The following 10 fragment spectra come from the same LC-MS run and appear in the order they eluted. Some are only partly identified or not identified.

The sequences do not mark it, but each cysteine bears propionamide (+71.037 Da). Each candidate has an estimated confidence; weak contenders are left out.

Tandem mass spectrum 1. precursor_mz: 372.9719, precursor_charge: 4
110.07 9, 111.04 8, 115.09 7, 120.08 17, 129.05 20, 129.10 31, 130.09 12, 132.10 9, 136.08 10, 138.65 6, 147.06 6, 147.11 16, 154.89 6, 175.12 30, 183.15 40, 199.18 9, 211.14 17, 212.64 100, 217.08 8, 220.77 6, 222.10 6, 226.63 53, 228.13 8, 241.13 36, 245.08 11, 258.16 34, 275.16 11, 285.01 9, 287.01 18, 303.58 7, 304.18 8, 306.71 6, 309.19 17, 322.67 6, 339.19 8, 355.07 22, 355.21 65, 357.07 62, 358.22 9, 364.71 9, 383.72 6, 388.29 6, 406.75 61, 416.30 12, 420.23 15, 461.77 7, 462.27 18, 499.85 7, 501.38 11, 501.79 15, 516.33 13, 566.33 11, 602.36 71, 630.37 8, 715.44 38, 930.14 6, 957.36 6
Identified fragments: [(175.12, "y1 +R"), (416.30, "y3 +LK"), (602.36, "y5 +GE"), (715.44, "y6 +L"), (358.22, "y6 2+"), (406.75, "y7 2+ +P"), (258.16, "b2 +TR"), (355.21, "b3 +P"), (226.63, "b4 2+ +P"), (275.16, "b5 2+ +P"), (339.19, "b6 2+ +Q"), (461.77, "y8-H2O 2+"), (462.27, "y8-NH3 2+"), (241.13, "b2-NH3"), (183.15, "PL-CO internal"), (211.14, "PL internal"), (420.23, "PPPQ internal")]
Potential peptides:
- TRPPPQPLGELKR (confidence 0.99)
PTMs: none | Molecular formula: C66H113N21O18 | Cleavages seen: 9 of 12 | Protein match: MISP family member 3 (MISP3, F1N705) | Measured neutral mass: 1487.858 Da

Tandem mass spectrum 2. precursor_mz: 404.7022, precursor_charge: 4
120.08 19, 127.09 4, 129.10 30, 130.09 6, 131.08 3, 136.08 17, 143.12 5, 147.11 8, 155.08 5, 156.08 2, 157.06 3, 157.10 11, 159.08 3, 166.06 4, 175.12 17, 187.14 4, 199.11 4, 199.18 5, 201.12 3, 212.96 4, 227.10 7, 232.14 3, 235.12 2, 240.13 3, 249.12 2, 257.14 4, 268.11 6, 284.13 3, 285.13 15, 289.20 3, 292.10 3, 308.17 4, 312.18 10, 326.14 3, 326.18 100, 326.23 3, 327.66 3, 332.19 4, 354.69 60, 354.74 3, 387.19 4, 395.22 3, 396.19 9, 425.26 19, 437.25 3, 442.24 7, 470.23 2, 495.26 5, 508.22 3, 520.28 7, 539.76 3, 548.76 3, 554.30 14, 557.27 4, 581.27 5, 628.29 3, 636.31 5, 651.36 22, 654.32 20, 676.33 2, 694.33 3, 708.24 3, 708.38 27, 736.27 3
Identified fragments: [(147.11, "y1 +K"), (442.24, "y4 +TGH"), (557.27, "y5 +D"), (654.32, "y6 +P"), (327.66, "y6 2+"), (396.19, "y7 2+ +H"), (548.76, "y10 2+ +SAF"), (520.28, "b4"), (129.10, "y1-H2O"), (130.09, "y1-NH3"), (636.31, "y6-H2O"), (387.19, "y7-H2O 2+"), (539.76, "y10-H2O 2+"), (120.08, "immonium F"), (136.08, "immonium Y")]
Potential peptides:
- KLYDSAFHPDTGHK (confidence 0.90)
PTMs: none | Molecular formula: C73H106N20O22 | Cleavages seen: 6 of 13 | Protein match: Sideroflexin-2 (SFXN2, Q5EA43) | Measured neutral mass: 1614.780 Da

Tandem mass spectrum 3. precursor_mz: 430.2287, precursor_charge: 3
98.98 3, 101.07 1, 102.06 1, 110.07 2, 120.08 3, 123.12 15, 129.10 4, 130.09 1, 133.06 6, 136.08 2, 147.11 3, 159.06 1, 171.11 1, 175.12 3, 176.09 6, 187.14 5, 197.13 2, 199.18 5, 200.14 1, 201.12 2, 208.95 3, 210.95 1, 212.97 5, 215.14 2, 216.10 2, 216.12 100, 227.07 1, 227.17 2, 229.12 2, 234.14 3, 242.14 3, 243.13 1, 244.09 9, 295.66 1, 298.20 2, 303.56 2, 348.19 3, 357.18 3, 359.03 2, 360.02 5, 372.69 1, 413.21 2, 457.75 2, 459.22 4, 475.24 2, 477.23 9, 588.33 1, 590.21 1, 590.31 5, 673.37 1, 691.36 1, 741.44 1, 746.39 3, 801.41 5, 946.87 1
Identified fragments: [(147.11, "y1 +K"), (234.14, "y2 +S"), (348.19, "y3 +N"), (477.23, "y4 +E"), (590.31, "y5 +I"), (295.66, "y5 2+"), (691.36, "y6 +T"), (244.09, "b2 +DQ"), (357.18, "b3 +I"), (129.10, "y1-H2O"), (130.09, "y1-NH3"), (459.22, "y4-H2O"), (372.69, "y7-H2O 2+"), (801.41, "y8-H2O"), (457.75, "y9-H2O 2+"), (227.07, "b2-NH3"), (101.07, "immonium Q"), (102.06, "immonium E")]
Potential peptides:
- DQILGATIENSK (confidence 0.99)
PTMs: none | Molecular formula: C54H93N15O21 | Cleavages seen: 8 of 11 | Protein match: Keratin, type I cytoskeletal 19 (KRT19, P08728) | Measured neutral mass: 1287.664 Da

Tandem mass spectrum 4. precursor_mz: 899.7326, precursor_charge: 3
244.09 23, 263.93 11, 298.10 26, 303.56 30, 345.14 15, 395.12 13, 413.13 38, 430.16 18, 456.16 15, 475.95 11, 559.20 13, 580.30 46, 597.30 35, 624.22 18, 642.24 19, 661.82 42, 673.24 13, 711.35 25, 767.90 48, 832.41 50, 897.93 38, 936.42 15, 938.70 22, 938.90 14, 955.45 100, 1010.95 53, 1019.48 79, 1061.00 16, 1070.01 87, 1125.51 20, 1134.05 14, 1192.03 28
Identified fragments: [(580.30, "y5"), (597.30, "y11 2+"), (661.82, "y12 2+ +E"), (711.35, "y13 2+ +V"), (767.90, "y14 2+ +L"), (832.41, "y15 2+ +E"), (897.93, "y16 2+ +M"), (955.45, "y17 2+ +D"), (1019.48, "y18 2+ +Q"), (1070.01, "y19 2+ +T"), (1134.05, "y20 2+ +Q"), (559.20, "b5"), (1010.95, "y18-NH3 2+"), (1061.00, "y19-H2O 2+"), (1125.51, "y20-NH3 2+"), (298.10, "b3-H2O"), (413.13, "b4-H2O"), (642.24, "b6-H2O"), (244.09, "DQ internal"), (345.14, "DQT internal"), (430.16, "GEDQ internal")]
Potential peptides:
- EGEDQTQDMELVETRPSGDGTFQK (confidence 0.90)
PTMs: none | Molecular formula: C110H173N31O46S | Cleavages seen: 11 of 23 | Measured neutral mass: 2696.176 Da

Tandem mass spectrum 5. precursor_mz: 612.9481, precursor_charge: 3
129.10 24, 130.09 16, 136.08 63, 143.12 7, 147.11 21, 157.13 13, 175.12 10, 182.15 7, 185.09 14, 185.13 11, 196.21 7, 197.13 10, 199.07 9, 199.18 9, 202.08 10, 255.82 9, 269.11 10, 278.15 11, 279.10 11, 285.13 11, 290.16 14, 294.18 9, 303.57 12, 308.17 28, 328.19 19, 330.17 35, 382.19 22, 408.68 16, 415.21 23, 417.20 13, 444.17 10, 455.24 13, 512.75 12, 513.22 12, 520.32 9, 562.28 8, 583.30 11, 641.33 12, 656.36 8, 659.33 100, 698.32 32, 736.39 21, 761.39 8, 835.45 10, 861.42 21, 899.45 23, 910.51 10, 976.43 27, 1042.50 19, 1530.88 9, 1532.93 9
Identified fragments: [(147.11, "y1 +K"), (278.15, "y2 +M"), (415.21, "y3 +H"), (562.28, "y4 +F"), (659.33, "y5 +P"), (330.17, "y5 2+"), (861.42, "y7 +TT"), (308.17, "b3 +GIH"), (455.24, "b4 +F"), (583.30, "b5 +Q"), (698.32, "b6 +D"), (129.10, "y1-H2O"), (130.09, "y1-NH3"), (290.16, "b3-H2O"), (143.12, "a2"), (269.11, "HM internal"), (279.10, "DY internal"), (285.13, "HF internal"), (382.19, "PFH internal"), (136.08, "immonium Y")]
Potential peptides:
- GIHFQDYDTTPFHMK (confidence 0.99)
PTMs: none | Molecular formula: C84H117N21O24S | Cleavages seen: 10 of 14 | Protein match: 15-hydroxyprostaglandin dehydrogenase [NAD(+)] (HPGD, Q3T0C2) | Measured neutral mass: 1835.822 Da

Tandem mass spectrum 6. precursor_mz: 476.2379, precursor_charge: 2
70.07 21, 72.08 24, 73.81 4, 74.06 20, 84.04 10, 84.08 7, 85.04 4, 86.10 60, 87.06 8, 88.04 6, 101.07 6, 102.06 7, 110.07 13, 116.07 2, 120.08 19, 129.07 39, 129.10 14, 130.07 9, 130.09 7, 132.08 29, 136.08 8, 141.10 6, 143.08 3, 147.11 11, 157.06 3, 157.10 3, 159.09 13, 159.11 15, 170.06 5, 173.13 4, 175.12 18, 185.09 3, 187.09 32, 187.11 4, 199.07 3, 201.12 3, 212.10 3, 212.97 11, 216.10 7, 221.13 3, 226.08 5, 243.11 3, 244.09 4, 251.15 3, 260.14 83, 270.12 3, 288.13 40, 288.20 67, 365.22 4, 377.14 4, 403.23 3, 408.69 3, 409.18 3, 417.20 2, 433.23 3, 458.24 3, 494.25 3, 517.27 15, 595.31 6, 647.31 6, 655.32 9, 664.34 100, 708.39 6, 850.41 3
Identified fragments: [(175.12, "y1 +R"), (288.20, "y2 +L"), (403.23, "y3 +D"), (517.27, "y4 +N"), (664.34, "y5 +F"), (850.41, "y6 +W"), (288.13, "b2 +TW"), (647.31, "y5-NH3"), (270.12, "b2-H2O"), (74.06, "a1"), (260.14, "a2"), (377.14, "FND internal"), (86.10, "immonium L/I"), (87.06, "immonium N"), (88.04, "immonium D"), (120.08, "immonium F"), (159.09, "immonium W")]
Potential peptides:
- TWFNDLR (confidence 0.99)
PTMs: none | Molecular formula: C44H62N12O12 | Cleavages seen: 6 of 6 | Measured neutral mass: 950.461 Da

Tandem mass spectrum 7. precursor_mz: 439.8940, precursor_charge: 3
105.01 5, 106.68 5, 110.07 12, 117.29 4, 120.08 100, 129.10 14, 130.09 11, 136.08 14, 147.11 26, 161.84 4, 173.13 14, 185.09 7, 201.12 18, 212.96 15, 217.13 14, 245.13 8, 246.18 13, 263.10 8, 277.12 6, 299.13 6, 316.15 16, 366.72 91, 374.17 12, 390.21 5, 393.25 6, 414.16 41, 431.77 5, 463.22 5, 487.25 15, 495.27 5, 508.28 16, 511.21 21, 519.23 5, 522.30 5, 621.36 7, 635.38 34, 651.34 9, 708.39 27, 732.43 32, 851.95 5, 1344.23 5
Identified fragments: [(147.11, "y1 +K"), (246.18, "y2 +V"), (393.25, "y3 +F"), (508.28, "y4 +D"), (621.36, "y5 +L"), (708.39, "y6 +S"), (414.16, "b5"), (511.21, "b6 +P"), (129.10, "y1-H2O"), (130.09, "y1-NH3"), (185.09, "a2"), (173.13, "SL-CO internal"), (201.12, "SL internal"), (263.10, "DF internal"), (299.13, "PSGG internal"), (316.15, "SLD internal"), (463.22, "SLDF internal"), (120.08, "immonium F")]
Potential peptides:
- DPSGGPVSLDFVK (confidence 0.99)
PTMs: none | Molecular formula: C59H92N14O20 | Cleavages seen: 8 of 12 | Protein match: Sarcosine dehydrogenase (SARDH, E1BB28) | Measured neutral mass: 1316.660 Da

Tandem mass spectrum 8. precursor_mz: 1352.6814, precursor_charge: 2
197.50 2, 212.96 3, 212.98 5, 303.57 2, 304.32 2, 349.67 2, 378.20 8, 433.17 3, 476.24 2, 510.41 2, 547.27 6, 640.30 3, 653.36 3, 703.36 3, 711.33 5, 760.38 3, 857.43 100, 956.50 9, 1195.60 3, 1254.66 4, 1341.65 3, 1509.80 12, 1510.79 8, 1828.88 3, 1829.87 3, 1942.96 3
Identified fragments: [(476.24, "y4"), (547.27, "y5 +A"), (703.36, "y7 +GV"), (760.38, "y8 +G"), (857.43, "y9 +P"), (956.50, "y10 +V"), (1254.66, "y13 +GQL"), (1509.80, "y16 +PAS"), (1828.88, "y19 +GM[+15.9949]D"), (378.20, "b3 +TIY"), (433.17, "LGM[+15.9949]D internal"), (1829.87, "y19 M+1")]
Potential peptides:
- TIYISGQLGM[+15.9949]DPASGQLVPGGVAEEAK (confidence 0.90)
PTMs: oxidation on M10 | Molecular formula: C117H190N30O41S | Cleavages seen: 10 of 26 | Protein match: 2-iminobutanoate/2-iminopropanoate deaminase (RIDA, Q3T114) | Measured neutral mass: 2703.348 Da

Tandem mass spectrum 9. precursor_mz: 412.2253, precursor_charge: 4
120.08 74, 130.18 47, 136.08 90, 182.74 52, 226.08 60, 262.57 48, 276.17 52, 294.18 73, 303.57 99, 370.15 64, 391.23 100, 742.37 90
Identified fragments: [(294.18, "y2 +FK"), (391.23, "y3 +P"), (742.37, "b7"), (276.17, "y2-H2O"), (120.08, "immonium F")]
Potential peptides:
- KAQDEGLLSDVVPFK (confidence 0.60)
Measured neutral mass: 1644.872 Da

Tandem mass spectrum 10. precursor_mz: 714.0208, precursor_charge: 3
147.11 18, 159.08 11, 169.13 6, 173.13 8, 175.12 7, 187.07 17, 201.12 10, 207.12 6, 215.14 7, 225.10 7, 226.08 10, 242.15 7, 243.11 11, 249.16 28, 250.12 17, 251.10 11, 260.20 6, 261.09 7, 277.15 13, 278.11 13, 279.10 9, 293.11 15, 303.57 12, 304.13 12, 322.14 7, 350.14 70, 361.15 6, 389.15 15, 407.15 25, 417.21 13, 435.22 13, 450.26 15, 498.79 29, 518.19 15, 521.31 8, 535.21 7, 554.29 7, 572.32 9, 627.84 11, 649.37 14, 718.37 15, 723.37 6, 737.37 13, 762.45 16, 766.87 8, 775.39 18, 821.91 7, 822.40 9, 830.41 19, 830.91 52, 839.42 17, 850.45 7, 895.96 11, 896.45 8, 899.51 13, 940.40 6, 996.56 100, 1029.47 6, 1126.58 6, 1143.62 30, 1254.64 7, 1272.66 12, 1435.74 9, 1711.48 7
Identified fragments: [(147.11, "y1 +K"), (260.20, "y2 +I"), (521.31, "y4 +NF"), (649.37, "y5 +Q"), (762.45, "y6 +L"), (899.51, "y7 +H"), (450.26, "y7 2+"), (996.56, "y8 +P"), (498.79, "y8 2+"), (1143.62, "y9 +F"), (572.32, "y9 2+"), (1272.66, "y10 +E"), (1435.74, "y11 +Y"), (718.37, "y11 2+"), (775.39, "y12 2+ +N"), (839.42, "y13 2+ +Q"), (895.96, "y14 2+ +L"), (187.07, "b2 +AD"), (350.14, "b3 +Y"), (1126.58, "y9-NH3"), (627.84, "y10-H2O 2+"), (766.87, "y12-NH3 2+"), (830.41, "y13-H2O 2+"), (830.91, "y13-NH3 2+"), (159.08, "a2"), (322.14, "a3"), (242.15, "LQ internal"), (243.11, "QN internal"), (249.16, "YL-CO internal"), (250.12, "NY-CO internal"), (251.10, "DY-CO internal"), (277.15, "YL internal"), (278.11, "NY internal"), (279.10, "DY internal"), (293.11, "YE internal"), (389.15, "NYE-H2O internal"), (407.15, "NYE internal"), (535.21, "QNYE internal"), (737.37, "PHLQNF internal")]
Potential peptides:
- ADYLQNYEFPHLQNFIK (confidence 0.99)
PTMs: none | Molecular formula: C101H142N24O28 | Cleavages seen: 14 of 16 | Protein match: Bis(5'-adenosyl)-triphosphatase ENPP4 (ENPP4, A2VDP5) | Measured neutral mass: 2139.041 Da

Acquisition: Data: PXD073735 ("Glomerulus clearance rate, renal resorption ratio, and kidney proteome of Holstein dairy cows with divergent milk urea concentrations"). Source species: Bos taurus. Experimental condition: strain: German Holstein; material: kidney cortex and medulla; medium: total mixed ration, 15% crude protein. The proteins had been digested by trypsin. Source instrument: Q Exactive HF.